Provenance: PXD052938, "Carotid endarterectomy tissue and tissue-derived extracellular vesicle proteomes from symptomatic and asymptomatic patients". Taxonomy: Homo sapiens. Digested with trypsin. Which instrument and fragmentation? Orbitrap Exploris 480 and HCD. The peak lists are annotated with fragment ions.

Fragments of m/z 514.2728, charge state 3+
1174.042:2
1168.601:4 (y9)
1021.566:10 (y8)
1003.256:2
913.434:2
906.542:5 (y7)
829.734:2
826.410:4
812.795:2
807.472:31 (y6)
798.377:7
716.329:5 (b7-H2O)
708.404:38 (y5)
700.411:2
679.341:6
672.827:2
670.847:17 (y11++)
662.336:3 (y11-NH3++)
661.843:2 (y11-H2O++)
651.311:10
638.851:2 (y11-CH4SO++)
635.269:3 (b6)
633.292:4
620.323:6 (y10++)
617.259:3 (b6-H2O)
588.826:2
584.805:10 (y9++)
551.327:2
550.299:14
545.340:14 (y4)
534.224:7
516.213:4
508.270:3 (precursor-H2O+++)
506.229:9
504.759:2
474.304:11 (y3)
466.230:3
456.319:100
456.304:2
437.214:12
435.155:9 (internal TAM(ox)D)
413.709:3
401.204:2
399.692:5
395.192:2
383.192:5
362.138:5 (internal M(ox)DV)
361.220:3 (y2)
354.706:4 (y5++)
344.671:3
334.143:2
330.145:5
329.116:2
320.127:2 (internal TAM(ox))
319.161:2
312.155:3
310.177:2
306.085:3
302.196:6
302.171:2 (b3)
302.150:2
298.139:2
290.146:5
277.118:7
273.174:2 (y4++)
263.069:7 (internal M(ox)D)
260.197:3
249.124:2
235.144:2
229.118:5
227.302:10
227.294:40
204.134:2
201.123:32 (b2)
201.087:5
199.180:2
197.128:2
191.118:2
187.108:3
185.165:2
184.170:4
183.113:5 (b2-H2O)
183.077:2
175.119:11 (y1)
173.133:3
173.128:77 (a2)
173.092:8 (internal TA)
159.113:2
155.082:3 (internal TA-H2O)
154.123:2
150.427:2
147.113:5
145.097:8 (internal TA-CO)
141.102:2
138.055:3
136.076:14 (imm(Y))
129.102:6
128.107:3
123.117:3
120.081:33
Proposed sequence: TVTAM(ox)DVVYALK(cm)R, 75%
Observed mass: 1539.797 Da